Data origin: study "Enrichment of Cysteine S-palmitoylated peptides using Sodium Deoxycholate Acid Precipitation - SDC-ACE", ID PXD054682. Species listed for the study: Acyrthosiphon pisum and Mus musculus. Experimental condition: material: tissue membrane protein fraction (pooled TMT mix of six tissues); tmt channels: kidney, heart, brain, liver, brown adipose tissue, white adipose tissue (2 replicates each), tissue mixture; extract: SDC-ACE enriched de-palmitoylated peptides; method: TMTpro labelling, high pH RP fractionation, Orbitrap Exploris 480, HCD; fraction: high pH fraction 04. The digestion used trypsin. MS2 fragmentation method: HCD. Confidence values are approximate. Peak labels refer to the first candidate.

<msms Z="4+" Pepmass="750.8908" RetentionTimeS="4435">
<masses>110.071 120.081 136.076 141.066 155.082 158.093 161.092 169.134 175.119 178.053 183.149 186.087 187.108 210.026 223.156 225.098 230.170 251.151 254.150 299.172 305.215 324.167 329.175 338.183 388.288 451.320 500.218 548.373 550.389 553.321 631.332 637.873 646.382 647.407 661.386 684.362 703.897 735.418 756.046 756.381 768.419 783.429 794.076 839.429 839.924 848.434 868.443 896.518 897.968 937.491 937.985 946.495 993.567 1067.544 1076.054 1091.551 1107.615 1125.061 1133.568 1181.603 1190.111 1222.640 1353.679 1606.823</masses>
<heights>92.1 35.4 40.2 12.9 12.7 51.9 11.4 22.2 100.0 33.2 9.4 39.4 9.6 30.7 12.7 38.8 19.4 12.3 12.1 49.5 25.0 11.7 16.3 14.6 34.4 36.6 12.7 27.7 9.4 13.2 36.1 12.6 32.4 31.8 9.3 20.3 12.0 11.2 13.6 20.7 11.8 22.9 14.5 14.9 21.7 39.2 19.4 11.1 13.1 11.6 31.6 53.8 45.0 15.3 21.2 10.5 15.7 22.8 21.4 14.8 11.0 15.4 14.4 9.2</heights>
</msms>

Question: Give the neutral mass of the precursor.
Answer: Using (m/z − 1.00728) × 4, the mass is 2999.534 Da.

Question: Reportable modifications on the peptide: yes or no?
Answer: Yes. Modification(s): carbamidomethylation on C14.

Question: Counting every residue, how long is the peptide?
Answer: Its length is 27 residues.

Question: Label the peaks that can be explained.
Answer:
175.119,y1+ +R
646.382,y11++
703.897,y12++ +D
768.419,y13++ +E
848.434,y14++ +C[Carbamidomethyl]
897.968,y15++ +V
946.495,y16++ +P
631.332,y16+++
1076.054,y19++ +GTT
1133.568,y20++ +D
756.046,y20+++
1190.111,y21++ +L
839.429,y22+++ +H
868.443,y23+++ +S
186.087,b2+ +NA
299.172,b3+ +L
735.418,b7+
637.873,y11-NH3++
839.924,y14-NH3++
937.491,y16-H2O++
937.985,y16-NH3++
1067.544,y19-NH3++
1125.061,y20-NH3++
1181.603,y21-NH3++
1091.551,b11-H2O+
158.093,a2+
187.108,int. VS
223.156,int. HL-CO
225.098,int. SH
251.151,int. HL
324.167,int. VSH
338.183,int. SHL
110.071,imm H
136.076,imm Y
756.381,y20+++ isotope

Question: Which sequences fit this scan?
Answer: NALVSHLDGTTPVC[Carbamidomethyl]EDIGRSLLTYGRR
How sure: confident

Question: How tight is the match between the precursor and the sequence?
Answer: Calc. m/z 750.8885, error +3.1 ppm.

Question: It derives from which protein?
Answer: Cytochrome b-c1 complex subunit 1, mitochondrial (Uqcrc1, Q9CZ13, Mus musculus), residues 397 to 423.